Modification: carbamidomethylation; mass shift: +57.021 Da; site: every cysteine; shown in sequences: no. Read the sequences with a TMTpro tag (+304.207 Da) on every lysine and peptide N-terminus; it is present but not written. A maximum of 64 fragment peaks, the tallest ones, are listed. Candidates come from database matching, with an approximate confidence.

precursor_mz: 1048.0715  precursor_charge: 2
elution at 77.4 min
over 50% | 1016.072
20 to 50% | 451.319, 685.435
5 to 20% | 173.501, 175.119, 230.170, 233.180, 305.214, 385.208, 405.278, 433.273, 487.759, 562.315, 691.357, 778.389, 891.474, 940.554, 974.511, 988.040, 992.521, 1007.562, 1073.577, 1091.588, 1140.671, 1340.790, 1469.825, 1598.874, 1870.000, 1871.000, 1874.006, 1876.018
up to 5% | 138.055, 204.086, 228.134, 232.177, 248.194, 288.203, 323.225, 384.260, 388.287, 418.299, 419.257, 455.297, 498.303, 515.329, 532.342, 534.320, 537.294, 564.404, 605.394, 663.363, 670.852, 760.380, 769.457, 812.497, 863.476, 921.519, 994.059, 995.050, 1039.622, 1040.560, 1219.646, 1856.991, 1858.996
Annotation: y1 +R (175.119); y2 +L (288.203); y4 +NI (515.329); b1 +Q (433.273); b2 +E (562.315); b3 +E (691.357); b4 +S (778.389); b5 +I (891.474); b6 +T (992.521); b7 +V (1091.588); b8 +Q (1219.646); y3-NH3 (384.260); y4-NH3 (498.303); y7-CH4SO (812.497); y8-CH4SO (940.554); y9-CH4SO (1039.622); y10-CH4SO (1140.671); y12-CH4SO (1340.790); y13-CH4SO (1469.825); y14-CH4SO (1598.874); b4-H2O (760.380); b6-H2O (974.511); b7-H2O (1073.577); a1 (405.278); a2 (534.320); a3 (663.363); a5 (863.476); parent-CH4SO++ (1016.072); tag ion (305.214)
Proposed peptide: QEESITVQTM[Oxidation]INILR (99%)
Elemental formula: C83[13C]7H156N22[15N]2O30S
Monoisotopic mass: 2094.1315 Da
Explained intensity: 57%
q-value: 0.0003
Measured neutral mass: 2094.128 Da

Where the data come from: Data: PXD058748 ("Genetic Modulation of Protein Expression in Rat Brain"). The sample analysed here came from Rattus norvegicus. The sample: material: whole brain. Digestion enzyme: trypsin. The instrument was Orbitrap Fusion, and the fragmentation method was HCD.